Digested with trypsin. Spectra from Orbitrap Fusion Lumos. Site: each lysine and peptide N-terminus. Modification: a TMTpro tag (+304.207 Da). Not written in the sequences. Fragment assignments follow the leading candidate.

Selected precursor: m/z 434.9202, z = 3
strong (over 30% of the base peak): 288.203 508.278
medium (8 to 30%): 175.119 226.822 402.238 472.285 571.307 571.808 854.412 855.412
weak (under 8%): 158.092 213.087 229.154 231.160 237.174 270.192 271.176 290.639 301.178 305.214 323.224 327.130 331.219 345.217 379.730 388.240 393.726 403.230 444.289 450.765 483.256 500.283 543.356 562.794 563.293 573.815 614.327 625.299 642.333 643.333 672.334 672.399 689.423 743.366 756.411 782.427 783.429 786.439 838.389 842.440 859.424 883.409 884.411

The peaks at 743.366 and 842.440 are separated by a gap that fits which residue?
Measured gap 99.074 versus residue mass 99.068: a match to valine (V).

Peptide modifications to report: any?
Nope.

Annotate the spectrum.
y1 +R (175.119); y2 +L (288.203); y3 +D (403.230); y4 +P (500.283); y5 +N (614.327); y6 +E (743.366); y7 +V (842.440); b1^2 +R (231.160); b3 +VE (689.423); b3^2 (345.217); b4^2 +N (402.238); b5^2 +P (450.765); b6^2 +D (508.278); y1-17 (158.092); y2-18 (270.192); y2-17 (271.176); y4-17 (483.256); b2-17 (543.356); b3-17 (672.399); b4-17 (786.439); b4-17^2 (393.726); int PD (213.087); int NPD (327.130); tag ion (305.214)

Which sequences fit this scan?
RVENPDLR (confidence 0.99)

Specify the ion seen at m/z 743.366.
The signal at m/z 743.366 is annotated y6: the last 6 residues (ENPDLR), charge 1+.

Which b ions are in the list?
b1, b3, b4, b5 and b6.

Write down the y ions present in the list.
y1, y2, y3, y4, y5, y6 and y7.

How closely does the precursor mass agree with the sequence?
Calculated m/z 434.9198 implies an error of +0.9 ppm.